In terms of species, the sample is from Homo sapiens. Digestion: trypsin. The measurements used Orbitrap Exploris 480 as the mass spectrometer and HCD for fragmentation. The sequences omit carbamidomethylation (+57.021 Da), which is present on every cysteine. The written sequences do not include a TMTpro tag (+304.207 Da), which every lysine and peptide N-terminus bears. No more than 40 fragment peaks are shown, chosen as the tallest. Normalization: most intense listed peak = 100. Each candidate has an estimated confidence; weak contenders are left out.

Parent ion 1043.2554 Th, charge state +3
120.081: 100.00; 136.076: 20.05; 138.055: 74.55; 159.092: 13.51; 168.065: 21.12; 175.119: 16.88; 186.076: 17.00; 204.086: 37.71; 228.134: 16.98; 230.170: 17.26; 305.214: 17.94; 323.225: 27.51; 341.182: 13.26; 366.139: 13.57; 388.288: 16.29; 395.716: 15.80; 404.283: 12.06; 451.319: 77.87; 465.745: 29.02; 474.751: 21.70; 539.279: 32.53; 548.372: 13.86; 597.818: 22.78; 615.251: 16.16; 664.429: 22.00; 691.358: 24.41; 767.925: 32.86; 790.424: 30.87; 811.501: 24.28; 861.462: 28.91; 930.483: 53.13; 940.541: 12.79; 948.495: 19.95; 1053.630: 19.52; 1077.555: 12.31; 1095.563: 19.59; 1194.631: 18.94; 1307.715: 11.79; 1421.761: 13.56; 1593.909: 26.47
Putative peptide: VDDGVASFVLNLPSGVTVLEFNVK
Confidence: high
Elemental formula: C131[13C]14H233N29[15N]4O42; Calculated mass: 3126.7462 Da; Matched intensity: 56%; Bonds covered: 15 of 23; Source protein: Complement C5 (C5, P01031); Protein positions: 413-436; Protein's organism: Homo sapiens; Measured neutral mass: 3126.744 Da; Order not shown by the fragments: D2-G4, P13-V18, N22-V23
Peak annotations: 120.081 = imm(F); 228.134 = int(LN); 305.214 = whole tag; 341.182 = int(PSGV); 404.283 = b1; 451.319 = y1; 664.429 = y3; 691.358 = b4; 790.424 = b5; 811.501 = y4; 861.462 = b6; 930.483 = b7-H2O; 940.541 = y5; 948.495 = b7; 1053.630 = y6; 1077.555 = b8-H2O; 1095.563 = b8; 1194.631 = b9; 1307.715 = b10; 1421.761 = b11; 1593.909 = y12